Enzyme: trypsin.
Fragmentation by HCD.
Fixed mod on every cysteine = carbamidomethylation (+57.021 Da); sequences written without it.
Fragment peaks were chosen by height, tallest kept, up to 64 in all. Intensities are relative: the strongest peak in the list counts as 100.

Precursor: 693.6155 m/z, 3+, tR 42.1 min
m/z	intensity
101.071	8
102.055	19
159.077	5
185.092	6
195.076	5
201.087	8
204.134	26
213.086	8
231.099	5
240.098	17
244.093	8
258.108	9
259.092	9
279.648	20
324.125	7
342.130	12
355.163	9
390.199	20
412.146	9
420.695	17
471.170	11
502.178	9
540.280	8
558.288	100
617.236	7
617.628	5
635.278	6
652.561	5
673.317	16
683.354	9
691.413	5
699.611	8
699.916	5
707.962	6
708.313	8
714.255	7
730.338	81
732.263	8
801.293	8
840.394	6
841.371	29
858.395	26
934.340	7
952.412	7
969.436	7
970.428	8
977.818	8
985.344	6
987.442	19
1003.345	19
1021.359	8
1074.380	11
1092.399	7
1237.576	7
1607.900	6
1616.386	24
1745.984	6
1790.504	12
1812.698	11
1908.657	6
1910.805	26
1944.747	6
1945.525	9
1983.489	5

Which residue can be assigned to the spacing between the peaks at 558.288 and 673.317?
Here the gap is 115.029, a match for aspartate (D) with its residue mass of 115.027.

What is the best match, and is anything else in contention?
ETEEQDSDSAEQGDPAGEGK, probability 99%

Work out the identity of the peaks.
y2 +GK	204.134
y4 +GE	390.199
y6 +PA	558.288
y6^2+	279.648
y7 +D	673.317
y8 +G	730.338
y9 +Q	858.395
y10 +E	987.442
b2 +ET	231.099
b5 +EEQ	617.236
b6 +D	732.263
b9 +SDS	1021.359
b10 +A	1092.399
y6-18	540.280
y9-17	841.371
y9-18^2+	420.695
y10-18	969.436
b2-18	213.086
b3-18	342.130
b4-18	471.170
b6-18	714.255
b7-18	801.293
b9-18	1003.345
b10-18	1074.380
a1	102.055
internal SA	159.077
internal AE	201.087
internal EQ-18	240.098
internal QD	244.093
internal EQ	258.108
internal EE	259.092
internal PAGE	355.163
internal EEQD	502.178
Q immonium	101.071

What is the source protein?
Tripartite motif-containing protein 16 (TRIM16, O95361), residues 54 to 73.